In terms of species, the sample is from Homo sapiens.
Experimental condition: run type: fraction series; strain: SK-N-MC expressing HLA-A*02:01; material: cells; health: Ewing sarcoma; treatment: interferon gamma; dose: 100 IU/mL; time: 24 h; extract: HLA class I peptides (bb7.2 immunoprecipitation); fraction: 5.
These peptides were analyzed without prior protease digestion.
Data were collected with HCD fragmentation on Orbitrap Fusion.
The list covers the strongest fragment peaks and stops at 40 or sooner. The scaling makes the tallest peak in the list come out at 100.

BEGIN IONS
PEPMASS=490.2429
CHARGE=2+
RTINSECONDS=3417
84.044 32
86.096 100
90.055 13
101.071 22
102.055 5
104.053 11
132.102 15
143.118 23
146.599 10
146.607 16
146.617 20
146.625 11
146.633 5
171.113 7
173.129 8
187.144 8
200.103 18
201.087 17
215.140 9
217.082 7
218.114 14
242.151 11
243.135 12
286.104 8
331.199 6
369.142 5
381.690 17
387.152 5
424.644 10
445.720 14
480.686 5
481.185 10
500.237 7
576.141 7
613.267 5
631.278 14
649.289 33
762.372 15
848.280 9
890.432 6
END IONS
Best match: ITDSTMLQA 0.99
Modified residues: none
Molecular formula: C40H70N10O16S
Precursor error: +2.1 ppm
Bond coverage: 4 of 8
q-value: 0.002
Ion assignments:
90.055	y1 +A
218.114	y2 +Q
331.199	y3 +L
215.140	b2 +IT
649.289	b6
762.372	b7 +L
890.432	b8 +Q
200.103	y2-H2O
201.087	y2-NH3
500.237	b5-H2O
631.278	b6-H2O
187.144	a2
217.082	TD internal
242.151	LQ internal
84.044	imm. Q-NH3
86.096	imm. L/I
101.071	imm. Q
104.053	imm. M